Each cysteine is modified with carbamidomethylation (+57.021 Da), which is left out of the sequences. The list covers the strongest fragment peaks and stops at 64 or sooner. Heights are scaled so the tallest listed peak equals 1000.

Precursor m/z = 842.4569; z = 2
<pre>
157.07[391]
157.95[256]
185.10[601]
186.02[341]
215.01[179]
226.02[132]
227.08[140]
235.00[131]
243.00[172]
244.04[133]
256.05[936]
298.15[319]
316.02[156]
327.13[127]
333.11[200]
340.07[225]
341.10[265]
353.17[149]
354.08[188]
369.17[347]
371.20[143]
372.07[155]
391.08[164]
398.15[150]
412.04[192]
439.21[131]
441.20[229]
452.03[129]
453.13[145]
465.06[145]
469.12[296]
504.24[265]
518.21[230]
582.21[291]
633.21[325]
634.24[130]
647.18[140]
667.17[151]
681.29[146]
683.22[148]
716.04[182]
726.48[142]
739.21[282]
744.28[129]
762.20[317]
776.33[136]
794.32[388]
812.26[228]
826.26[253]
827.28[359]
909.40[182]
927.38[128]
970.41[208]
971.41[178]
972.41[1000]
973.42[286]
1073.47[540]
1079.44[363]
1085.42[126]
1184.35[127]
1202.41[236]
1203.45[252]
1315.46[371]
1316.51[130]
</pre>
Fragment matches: 391.08 is y(3) +EDK, 504.24 is y(4) +L, 633.21 is y(5) +E, 762.20 is y(6) +E, 972.41 is y(8) +PL, 1073.47 is y(9) +T, 1202.41 is y(10) +E, 1315.46 is y(11) +L, 185.10 is b(2) +AI, 256.05 is b(3) +A, 369.17 is b(4) +L, 744.28 is y(6)-H2O, 157.07 is a(2), 341.10 is a(4), 634.24 is y(5)+i, 973.42 is y(8)+i, 1316.51 is y(11)+i
Proposed peptide: AIALLETPLEELEDK
Estimated confidence: confident
Alternative assignments: nothing close
Elemental formula: C75H126N16O27; Calculated mass: 1682.8978 Da; Mass error: +0.8 ppm; Matched intensity: 41%; Bond coverage: 10 of 14; Protein match: PBS lyase HEAT-like repeat (Tery_0990, Q117F4); Protein positions: 17-31; Order not shown by the fragments: A1-I2, P8-L9, E13-K15

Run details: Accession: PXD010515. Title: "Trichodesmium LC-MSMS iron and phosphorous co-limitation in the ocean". Organism: Trichodesmium erythraeum IMS101. Sample conditions: strain: IMS101. The peptides result from digestion with trypsin. Spectra from Orbitrap Fusion. Fragment masses are of low resolution, good to about 0.5 m/z.